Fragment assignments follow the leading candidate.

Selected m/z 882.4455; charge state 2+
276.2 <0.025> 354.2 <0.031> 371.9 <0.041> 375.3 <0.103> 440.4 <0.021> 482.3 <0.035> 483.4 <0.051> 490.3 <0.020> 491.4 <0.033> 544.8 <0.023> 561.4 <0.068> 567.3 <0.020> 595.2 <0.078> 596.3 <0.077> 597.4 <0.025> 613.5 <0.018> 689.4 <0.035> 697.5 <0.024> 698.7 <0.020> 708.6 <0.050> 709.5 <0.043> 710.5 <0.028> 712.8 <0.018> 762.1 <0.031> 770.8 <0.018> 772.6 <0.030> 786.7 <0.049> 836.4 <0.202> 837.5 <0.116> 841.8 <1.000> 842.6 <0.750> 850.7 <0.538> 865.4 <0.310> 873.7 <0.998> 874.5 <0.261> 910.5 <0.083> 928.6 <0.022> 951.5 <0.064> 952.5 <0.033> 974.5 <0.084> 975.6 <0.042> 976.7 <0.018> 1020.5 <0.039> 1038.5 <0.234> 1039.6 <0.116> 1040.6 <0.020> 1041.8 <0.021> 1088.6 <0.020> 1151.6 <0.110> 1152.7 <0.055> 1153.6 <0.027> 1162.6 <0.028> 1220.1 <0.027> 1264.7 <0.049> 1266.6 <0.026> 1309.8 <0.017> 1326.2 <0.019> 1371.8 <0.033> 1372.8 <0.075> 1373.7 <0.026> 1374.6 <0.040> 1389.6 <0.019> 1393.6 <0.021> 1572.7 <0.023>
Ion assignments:
276.2 → y2
354.2 → b3-NH3
375.3 → y3
482.3 → b4-H2O
483.4 → b4-NH3
490.3 → y4
561.4 → y5
595.2 → b5-H2O
613.5 → b5
689.4 → y6
697.5 → y12 2+
708.6 → b6-H2O
762.1 → y13 2+
836.4 → y7
837.5 → y7 isotope
873.7 → precursor-H2O 2+
910.5 → b8-H2O
928.6 → b8
951.5 → y8
952.5 → y8 isotope
1020.5 → y9-H2O
1038.5 → y9
1039.6 → y9 isotope
1151.6 → y10
1152.7 → y10 isotope
1264.7 → y11
1371.8 → b12-H2O
1372.8 → b12-NH3
1373.7 → b12-NH3 isotope
1389.6 → b12
1572.7 → b14-NH3
Putative IDs:
- QLEELLSDM(ox)KADVTR (confidence 0.99)
Mods: oxidation on M9
Chemical formula: C73H126N20O28S
Monoisotopic mass: 1762.8771 Da
Intensity explained: 44%
Bond coverage: 12 of 14
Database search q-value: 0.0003
Order taken from the database: Q1-L2, T14-R15

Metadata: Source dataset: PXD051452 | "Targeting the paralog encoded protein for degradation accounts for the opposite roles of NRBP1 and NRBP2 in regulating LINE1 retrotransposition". The analysed material came from Homo sapiens. Protease: trypsin. MS2 resolution: low (0.5 m/z tolerance).